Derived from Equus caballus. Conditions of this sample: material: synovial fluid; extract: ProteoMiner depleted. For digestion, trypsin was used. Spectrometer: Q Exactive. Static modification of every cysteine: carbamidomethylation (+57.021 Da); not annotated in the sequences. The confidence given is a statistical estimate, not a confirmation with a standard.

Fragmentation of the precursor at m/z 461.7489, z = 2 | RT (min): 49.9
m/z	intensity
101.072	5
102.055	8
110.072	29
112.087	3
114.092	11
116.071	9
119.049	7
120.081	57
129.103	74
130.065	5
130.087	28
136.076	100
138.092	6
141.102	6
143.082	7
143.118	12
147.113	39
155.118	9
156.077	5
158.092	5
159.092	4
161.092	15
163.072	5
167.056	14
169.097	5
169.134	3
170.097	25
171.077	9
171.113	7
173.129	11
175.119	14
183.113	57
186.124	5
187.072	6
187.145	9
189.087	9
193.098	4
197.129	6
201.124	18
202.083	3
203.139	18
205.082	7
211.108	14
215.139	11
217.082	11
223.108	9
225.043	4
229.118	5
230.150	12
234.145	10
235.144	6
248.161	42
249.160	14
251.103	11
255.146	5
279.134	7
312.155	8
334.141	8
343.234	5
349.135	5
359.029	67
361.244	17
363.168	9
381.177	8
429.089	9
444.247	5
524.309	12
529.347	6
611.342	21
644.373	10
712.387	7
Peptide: [-17.0265]-QVTSYLTK
Assignment confidence: 0.99
Modified residues: cyclisation to pyroglutamate on the N-terminus | Elemental formula: C42H67N9O14 | Calculated mass: 921.4807 Da | Precursor mass error: +2.7 ppm | Share of listed intensity explained: 44% | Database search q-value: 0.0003
Assignments:
- 136.076: imm Y
- 129.103: y1-H2O
- 183.113: a2
- 248.161: y2
- 147.113: y1
- 130.087: y1-NH3
- 611.342: y5
- 361.244: y3
- 211.108: b2
- 230.150: y2-H2O
- 524.309: y4
- 312.155: b3
- 381.177: b4-H2O
- 712.387: y6
- 101.072: imm Q
- 343.234: y3-H2O
- 193.098: b2-H2O